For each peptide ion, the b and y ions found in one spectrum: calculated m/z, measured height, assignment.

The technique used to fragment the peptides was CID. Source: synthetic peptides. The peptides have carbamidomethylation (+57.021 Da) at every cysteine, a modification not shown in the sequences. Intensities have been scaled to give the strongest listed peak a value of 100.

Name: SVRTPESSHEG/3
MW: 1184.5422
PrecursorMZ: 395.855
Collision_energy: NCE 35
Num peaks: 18
187.108 16 b2
222.632 1 b4++
258.606 6 y5++
271.158 8 b5++
335.680 35 b6++
342.141 2 y3
343.209 2 b3
371.654 8 y7++
379.196 6 b7++
422.178 1 y8++
429.173 5 y4
444.257 7 b4
491.241 33 b9++
500.228 100 y9++
516.205 37 y5
549.762 7 y10++
645.247 3 y6
670.352 3 b6

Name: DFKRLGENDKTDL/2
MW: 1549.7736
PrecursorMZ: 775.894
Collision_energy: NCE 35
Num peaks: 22
423.727 1 b7++
476.271 13 y4
480.749 3 b8++
538.262 9 b9++
547.299 6 b4
580.799 1 y10++
591.298 4 y5
602.309 23 b10++
644.846 20 y11++
652.833 44 b11++
660.383 11 b5
705.341 5 y6
710.347 100 b12++
717.404 5 b6
718.381 57 y12++
846.447 10 b7
891.405 3 y8
960.490 9 b8
1004.490 4 y9
1075.517 30 b9
1160.591 5 y10
1203.612 5 b10

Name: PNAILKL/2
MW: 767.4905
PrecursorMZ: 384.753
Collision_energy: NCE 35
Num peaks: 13
132.102 21 y1
212.103 69 b2
260.197 40 y2
283.140 50 b3
319.205 15 b6++
336.226 2 y6++
373.281 48 y3
396.224 41 b4
486.365 37 y4
509.308 75 b5
557.402 100 y5
637.403 35 b6
671.445 52 y6

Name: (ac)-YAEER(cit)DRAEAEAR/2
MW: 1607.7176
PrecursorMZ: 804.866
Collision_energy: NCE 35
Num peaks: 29
246.156 60 y2
277.118 3 b2
375.199 3 y3
401.712 100 y7++
406.161 62 b3
446.236 49 y4
459.225 36 y8++
482.212 3 b7++
517.731 4 b8++
535.203 14 b4
537.768 23 y9++
575.278 8 y5
582.252 1 b9++
602.289 36 y10++
617.770 2 b10++
646.315 40 y6
666.811 5 y11++
682.292 15 b11++
702.329 4 y12++
717.810 4 b12++
917.444 29 y8
963.417 7 b7
1034.454 4 b8
1074.529 1 y9
1163.496 33 b9
1203.571 34 y10
1234.533 6 b10
1363.576 66 b11
1434.613 11 b12

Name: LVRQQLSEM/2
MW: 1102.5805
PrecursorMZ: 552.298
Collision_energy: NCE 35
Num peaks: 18
213.160 13 b2
279.101 13 y2
313.193 3 b5++
366.133 30 y3
369.261 22 b3
413.251 8 b7++
446.221 5 y7++
477.772 100 b8++
479.217 19 y4
495.755 5 y8++
497.319 11 b4
607.276 3 y5
625.378 33 b5
735.334 10 y6
738.462 97 b6
825.494 59 b7
891.435 25 y7
954.537 32 b8

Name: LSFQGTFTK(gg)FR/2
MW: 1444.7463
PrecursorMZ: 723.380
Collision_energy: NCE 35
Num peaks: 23
322.187 20 y2
348.192 1 b3
457.248 2 y6++
476.250 9 b4
485.759 2 y7++
533.272 5 b5
549.788 16 y8++
562.790 1 b9++
564.325 27 y3
623.322 61 y9++
634.320 3 b6
636.325 2 b10++
665.373 50 y4
666.838 31 y10++
781.388 4 b7
812.441 44 y5
882.436 3 b8
913.489 29 y6
970.510 100 y7
1098.569 19 y8
1124.573 11 b9
1245.637 3 y9
1271.642 8 b10

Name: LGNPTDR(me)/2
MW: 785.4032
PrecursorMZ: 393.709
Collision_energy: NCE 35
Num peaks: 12
171.113 10 b2
189.135 3 y1
251.635 4 y4++
285.156 46 b3
304.162 1 y2
308.656 53 y5++
382.208 2 b4
405.209 3 y3
502.262 100 y4
598.283 3 b6
616.305 19 y5
673.326 12 y6

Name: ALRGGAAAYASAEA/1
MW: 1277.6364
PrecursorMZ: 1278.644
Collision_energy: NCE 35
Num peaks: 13
455.272 1 b5
526.310 3 b6
597.347 6 b7
611.267 1 y6
668.384 7 b8
753.341 1 y8
831.447 11 b9
902.484 2 b10
938.421 3 y11
989.516 15 b11
1094.522 17 y12
1189.596 33 b13
1207.607 100 y13

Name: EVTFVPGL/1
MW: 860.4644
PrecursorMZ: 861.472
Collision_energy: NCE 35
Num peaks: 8
286.176 5 y3
330.166 4 b3
385.245 4 y4
477.234 20 b4
532.313 2 y5
576.303 100 b5
673.356 2 b6
730.377 2 b7

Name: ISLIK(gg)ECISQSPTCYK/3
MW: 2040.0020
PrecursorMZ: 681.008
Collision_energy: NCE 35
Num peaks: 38
201.123 4 b2
235.607 1 y3++
286.131 2 y4++
310.176 6 y2
314.207 14 b3
334.657 7 y5++
378.173 3 y6++
399.740 13 b6++
427.292 16 b4
442.203 4 y7++
470.207 6 y3
479.755 5 b7++
485.719 14 y8++
536.297 7 b8++
542.261 6 y9++
571.254 10 y4
579.813 7 b9++
622.276 15 y10++
643.842 18 b10++
668.307 55 y5
669.429 72 b5
687.358 1 b11++
735.885 2 b12++
755.339 51 y6
798.472 18 b6
807.866 52 y12++
864.408 74 y13++
866.424 6 b14++
883.398 19 y7
920.950 100 y14++
947.956 11 b15++
958.503 9 b7
964.466 42 y15++
970.430 29 y8
1071.587 10 b8
1083.514 7 y9
1158.619 3 b9
1286.677 1 b10